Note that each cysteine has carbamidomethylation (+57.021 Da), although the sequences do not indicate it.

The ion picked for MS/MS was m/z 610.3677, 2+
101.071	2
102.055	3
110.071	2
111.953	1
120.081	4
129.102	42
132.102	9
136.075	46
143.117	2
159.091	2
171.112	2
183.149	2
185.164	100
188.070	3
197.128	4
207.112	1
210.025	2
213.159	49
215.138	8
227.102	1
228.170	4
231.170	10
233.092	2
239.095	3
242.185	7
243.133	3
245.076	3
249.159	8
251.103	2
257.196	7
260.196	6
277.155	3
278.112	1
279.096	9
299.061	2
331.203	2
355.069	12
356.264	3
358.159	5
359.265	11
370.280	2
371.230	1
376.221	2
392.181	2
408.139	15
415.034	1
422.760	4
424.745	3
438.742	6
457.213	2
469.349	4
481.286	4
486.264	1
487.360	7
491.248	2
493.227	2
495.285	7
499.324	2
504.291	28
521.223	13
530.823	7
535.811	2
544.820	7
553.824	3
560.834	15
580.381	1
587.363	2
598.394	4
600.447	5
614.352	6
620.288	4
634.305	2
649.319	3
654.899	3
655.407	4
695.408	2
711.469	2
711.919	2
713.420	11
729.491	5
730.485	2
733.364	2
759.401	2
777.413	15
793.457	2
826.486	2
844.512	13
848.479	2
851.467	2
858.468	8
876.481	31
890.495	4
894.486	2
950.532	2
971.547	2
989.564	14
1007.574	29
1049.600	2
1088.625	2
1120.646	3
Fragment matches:
* 185.164 = a2
* 213.159 = b2
* 136.075 = immonium Y
* 1007.574 = y8
* 504.291 = y8++
* 560.834 = y9++
* 408.139 = int YDE
* 989.564 = b8
* 844.512 = y7
* 521.223 = int LYDE
* 359.265 = y3
* 231.170 = y2
* 132.102 = y1
* 279.096 = int YD
* 215.138 = int EL-CO
* 249.159 = int LY-CO
* 544.820 = b9++
* 487.360 = y4
* 495.285 = b8++
* 242.185 = int LK
* 257.196 = int KK
* 358.159 = int DEL
* 600.447 = y5
* 729.491 = y6
* 422.760 = y7++
* 620.288 = b5
* 228.170 = int KV
* 469.349 = y4-H2O
* 245.076 = int DE
* 243.133 = int EL
* 277.155 = int LY
* 102.055 = immonium E
* 356.264 = int KKV
* 499.324 = int ELKK
* 491.248 = b4
* 711.469 = y6-H2O
* 251.103 = int YD-CO
* 392.181 = int LYD
* 971.547 = b8-H2O
* 1088.625 = b9
* 370.280 = int LKK
* 535.811 = b9-H2O++
* 376.221 = b3
* 371.230 = int ELK
Proposed sequence: VLYDELKKVI - high, 99%
Modifications: none; Formula: C58H98N12O16; Calculated monoisotopic mass: 1218.7224 Da; Precursor error: -1.3 ppm; Matched intensity: 66%; Bond coverage: 9 of 9; Organism: Homo sapiens

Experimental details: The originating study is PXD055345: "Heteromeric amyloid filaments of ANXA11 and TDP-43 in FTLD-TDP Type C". Source species: Homo sapiens. The sample: material: prefrontal cortex, sarkosyl-insoluble filament extract; clinical group: FTLD-TDP type C; extract: sarkosyl-insoluble, chymotrypsin digest; fraction: 1. Proteolytic enzyme: chymotrypsin. The mass spectrometer used was Q Exactive Plus, with HCD as the fragmentation method.